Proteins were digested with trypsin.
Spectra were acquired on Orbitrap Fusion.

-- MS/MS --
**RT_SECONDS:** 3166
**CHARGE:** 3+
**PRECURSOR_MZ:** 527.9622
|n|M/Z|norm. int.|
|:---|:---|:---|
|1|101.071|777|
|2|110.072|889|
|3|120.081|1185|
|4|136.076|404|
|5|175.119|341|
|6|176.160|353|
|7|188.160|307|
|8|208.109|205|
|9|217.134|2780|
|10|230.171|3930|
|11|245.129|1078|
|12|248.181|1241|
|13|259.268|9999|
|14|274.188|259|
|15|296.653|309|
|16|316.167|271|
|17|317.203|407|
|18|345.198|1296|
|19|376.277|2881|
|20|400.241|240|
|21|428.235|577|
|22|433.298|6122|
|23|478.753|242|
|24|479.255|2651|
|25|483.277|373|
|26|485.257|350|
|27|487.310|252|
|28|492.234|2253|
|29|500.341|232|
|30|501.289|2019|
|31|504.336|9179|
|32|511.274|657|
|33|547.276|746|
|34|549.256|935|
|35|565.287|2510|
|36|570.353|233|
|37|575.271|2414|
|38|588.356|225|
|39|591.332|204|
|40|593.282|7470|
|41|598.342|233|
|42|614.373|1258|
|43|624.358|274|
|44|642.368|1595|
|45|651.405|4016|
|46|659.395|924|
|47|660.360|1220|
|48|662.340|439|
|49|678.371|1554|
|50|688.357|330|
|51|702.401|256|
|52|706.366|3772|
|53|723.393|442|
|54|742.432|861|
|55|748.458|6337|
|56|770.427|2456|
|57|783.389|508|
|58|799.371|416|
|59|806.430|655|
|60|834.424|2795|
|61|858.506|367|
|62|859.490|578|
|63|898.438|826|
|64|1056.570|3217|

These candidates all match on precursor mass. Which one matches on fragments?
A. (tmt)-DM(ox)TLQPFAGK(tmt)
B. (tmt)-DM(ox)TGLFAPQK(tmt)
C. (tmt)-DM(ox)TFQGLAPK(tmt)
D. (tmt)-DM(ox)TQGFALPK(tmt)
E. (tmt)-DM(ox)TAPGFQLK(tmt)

Choose A, (tmt)-DM(ox)TLQPFAGK(tmt). The b and y ions that match come to 10 for A, 5 for B, 4 for C, 4 for D and 4 for E.

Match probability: 99%
Peaks accounted for: 101.07 imm. Q; 120.08 imm. F; 217.13 int(PF-CO); 230.17 intact tag; 245.13 int(PF); 316.17 int(PFA); 317.20 a1; 345.20 b1; 376.28 y1; 428.24 b2-CH4SO; 433.30 y2; 487.31 y3-NH3; 492.23 b2; 504.34 y3; 565.29 a3; 575.27 b3-H2O; 593.28 b3; 642.37 b4-CH4SO; 651.41 y4; 678.37 a4; 688.36 b4-H2O; 706.37 b4; 748.46 y5; 770.43 b5-CH4SO; 806.43 a5; 834.42 b5; 859.49 y6-NH3